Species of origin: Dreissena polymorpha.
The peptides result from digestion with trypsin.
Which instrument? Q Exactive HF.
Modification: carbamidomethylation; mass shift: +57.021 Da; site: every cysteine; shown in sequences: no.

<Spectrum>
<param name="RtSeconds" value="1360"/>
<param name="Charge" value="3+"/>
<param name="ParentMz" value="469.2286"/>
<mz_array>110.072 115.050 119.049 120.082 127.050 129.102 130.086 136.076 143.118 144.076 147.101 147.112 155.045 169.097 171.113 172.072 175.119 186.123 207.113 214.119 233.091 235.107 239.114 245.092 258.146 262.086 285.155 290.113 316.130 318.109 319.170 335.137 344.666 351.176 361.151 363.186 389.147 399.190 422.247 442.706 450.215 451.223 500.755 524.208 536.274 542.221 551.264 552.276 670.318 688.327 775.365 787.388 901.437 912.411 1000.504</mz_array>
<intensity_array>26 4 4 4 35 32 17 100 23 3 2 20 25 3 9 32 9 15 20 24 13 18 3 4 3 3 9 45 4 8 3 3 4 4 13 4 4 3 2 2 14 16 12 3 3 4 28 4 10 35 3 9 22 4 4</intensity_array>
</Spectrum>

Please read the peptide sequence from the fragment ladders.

A neutral mass of 1404.664 Da follows from the precursor at m/z 469.2286 with charge 3+.

Starting from water plus a proton (19.018), the y series reads from the C-terminus:
y1 147.112: +128.094 = K
y3 363.186: +216.074 = a mass that would fit D + T, or E + S
y4 450.215: +87.029 = S
y5 551.264: +101.049 = T
y6 688.327: +137.063 = H
y7 787.388: +99.061 = V
y8 901.437: +114.049 = N
y9 1000.504: +99.067 = V
From the end of the y ladder to the whole peptide (MH+): 405.17 = unidentified residues

b ions: N-terminus first, starting mass one proton (1.007):
b2 172.072: +171.065 = a mass that would fit G + N
b3 335.137: +163.065 = Y

Across the two ladders, b 335.137 to the complement of y 1000.504: 71.04 = A

The steps fix <gap 171.065>YAVNVHTS<gap 216.074>K, where a mass stands for residues that they leave open.

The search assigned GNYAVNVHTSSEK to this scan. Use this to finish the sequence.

171.065: GN, 171.064 by calculation
216.074: SE, 216.075 by calculation
Total: 1404.663 Da calculated, 1404.664 Da from the precursor.

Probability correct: 99%
Annotated peaks:
  110.07 imm. H
  129.10 y1-H2O
  130.09 y1-NH3
  136.08 imm. Y
  143.12 int(AV-CO)
  144.08 a2
  147.11 y1
  155.05 b2-NH3
  171.11 int(AV)
  172.07 b2
  186.12 int(VN-CO)
  207.11 int(YA-CO)
  214.12 int(VN)
  235.11 int(YA)
  239.11 int(HT)
  258.15 y2-H2O
  285.16 int(AVN)
  318.11 b3-NH3
  335.14 b3
  344.67 y6^2
  351.18 int(NVH)
  363.19 y3
  389.15 b4-NH3
  442.71 y8-NH3^2
  450.22 y4
  451.22 y8^2
  500.76 y9^2
  536.27 y10^2
  551.26 y5
  670.32 y6-H2O
  688.33 y6
  787.39 y7
  901.44 y8
  1000.50 y9